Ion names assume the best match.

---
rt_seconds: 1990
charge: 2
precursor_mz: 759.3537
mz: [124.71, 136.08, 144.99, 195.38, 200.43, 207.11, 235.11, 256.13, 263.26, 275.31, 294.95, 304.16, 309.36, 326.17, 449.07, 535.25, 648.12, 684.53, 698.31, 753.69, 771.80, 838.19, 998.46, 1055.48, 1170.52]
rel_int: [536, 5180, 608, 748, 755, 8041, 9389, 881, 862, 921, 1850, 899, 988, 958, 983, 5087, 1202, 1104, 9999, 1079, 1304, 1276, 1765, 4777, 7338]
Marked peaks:
304.16  y2 +ER
535.25  y5 +GSS
698.31  y6 +Y
998.46  y9 +SNV
1055.48  y10 +G
1170.52  y11 +D
235.11  b2 +AY
207.11  a2
136.08  imm Y
Matches:
1) AYIDGSNVYGSSER (prob. 99%)
Bonds covered: 7 of 13
Protein match: Probable oxidoreductase PXDNL (PXDNL, A1KZ92)
Location: 892-905
Protein's organism: Homo sapiens

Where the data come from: Sampled organism(s): Homo sapiens. The peptide ions were fragmented by HCD.